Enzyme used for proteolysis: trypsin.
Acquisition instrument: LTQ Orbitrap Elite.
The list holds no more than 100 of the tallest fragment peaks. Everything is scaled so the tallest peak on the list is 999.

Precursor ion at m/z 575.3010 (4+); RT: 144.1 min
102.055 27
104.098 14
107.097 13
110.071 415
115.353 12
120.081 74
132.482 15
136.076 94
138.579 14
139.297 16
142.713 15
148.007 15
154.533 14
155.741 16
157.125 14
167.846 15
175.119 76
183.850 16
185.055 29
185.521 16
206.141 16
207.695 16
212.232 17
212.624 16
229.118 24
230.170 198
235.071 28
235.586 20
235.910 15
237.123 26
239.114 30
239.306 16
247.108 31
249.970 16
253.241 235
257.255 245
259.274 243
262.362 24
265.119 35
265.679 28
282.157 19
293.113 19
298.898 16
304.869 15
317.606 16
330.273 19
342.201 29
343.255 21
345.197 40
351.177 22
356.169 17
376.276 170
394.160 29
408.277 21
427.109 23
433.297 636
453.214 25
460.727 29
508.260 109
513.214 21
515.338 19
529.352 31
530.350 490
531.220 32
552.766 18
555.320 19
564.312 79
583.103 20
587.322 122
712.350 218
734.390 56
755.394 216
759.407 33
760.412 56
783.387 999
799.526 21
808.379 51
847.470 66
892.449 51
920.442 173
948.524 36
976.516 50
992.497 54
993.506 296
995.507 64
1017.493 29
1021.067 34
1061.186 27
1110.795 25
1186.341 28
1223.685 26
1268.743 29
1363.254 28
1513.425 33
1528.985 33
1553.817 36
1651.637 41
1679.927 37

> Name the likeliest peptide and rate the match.
1) [TMT6plex]-DYFGAHTYELLDNPGK[TMT6plex], probability 99%

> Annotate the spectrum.
b5 at 783.387, y2 at 433.297, y3 at 530.350, imm. H at 110.071, b4 at 712.350, a5 at 755.394, whole tag at 230.170, b6 at 920.442, y1 at 376.276, b2 at 508.260, imm. Y at 136.076, imm. F at 120.081, a6 at 892.449, b1 at 345.197, internal TY at 265.119, internal HTYE at 531.220, internal TY-H2O at 247.108, internal HT at 239.114, internal TYE at 394.160, b6 2+ at 460.727, internal LLD at 342.201, y3 2+ at 265.679, imm. E at 102.055, internal TY-CO at 237.123, internal LD at 229.118, internal YE at 293.113

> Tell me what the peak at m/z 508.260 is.
mz=508.260; ion=b2; description=the first 2 residues (DY), charge 1+

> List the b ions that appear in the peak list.
b1, b2, b4, b5 and b6.